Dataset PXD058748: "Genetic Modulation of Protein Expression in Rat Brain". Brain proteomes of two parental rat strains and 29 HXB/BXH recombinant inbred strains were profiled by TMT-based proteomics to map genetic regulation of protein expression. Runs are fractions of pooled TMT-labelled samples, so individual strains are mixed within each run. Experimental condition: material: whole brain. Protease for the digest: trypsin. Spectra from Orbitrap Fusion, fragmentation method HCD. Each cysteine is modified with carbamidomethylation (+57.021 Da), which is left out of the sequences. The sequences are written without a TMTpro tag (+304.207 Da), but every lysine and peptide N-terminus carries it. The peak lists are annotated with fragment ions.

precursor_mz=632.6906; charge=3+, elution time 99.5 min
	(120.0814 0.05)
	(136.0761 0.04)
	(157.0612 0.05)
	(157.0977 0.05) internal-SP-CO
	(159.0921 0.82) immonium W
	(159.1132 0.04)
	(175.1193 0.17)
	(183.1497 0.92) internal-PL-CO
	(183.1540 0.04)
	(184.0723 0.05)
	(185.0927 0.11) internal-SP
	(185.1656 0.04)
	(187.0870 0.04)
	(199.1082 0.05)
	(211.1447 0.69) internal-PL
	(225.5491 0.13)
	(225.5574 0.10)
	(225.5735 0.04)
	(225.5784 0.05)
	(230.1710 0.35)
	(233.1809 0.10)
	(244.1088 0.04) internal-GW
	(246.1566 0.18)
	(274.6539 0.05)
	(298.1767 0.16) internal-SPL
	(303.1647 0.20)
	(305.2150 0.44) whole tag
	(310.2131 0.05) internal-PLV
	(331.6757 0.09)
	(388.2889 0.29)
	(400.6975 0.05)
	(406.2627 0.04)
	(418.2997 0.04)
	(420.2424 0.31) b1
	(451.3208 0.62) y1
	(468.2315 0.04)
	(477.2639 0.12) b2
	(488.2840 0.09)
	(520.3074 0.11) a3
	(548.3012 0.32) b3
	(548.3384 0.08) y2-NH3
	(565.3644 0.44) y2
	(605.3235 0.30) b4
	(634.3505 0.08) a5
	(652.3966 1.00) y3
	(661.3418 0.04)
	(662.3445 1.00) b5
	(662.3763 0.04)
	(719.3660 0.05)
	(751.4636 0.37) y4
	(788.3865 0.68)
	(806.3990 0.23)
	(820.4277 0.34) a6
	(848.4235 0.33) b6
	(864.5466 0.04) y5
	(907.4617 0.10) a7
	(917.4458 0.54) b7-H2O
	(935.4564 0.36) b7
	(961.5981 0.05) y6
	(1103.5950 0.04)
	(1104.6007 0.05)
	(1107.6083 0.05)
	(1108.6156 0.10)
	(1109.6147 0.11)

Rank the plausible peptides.
DGAGGWSPLVSNK, secure, 99%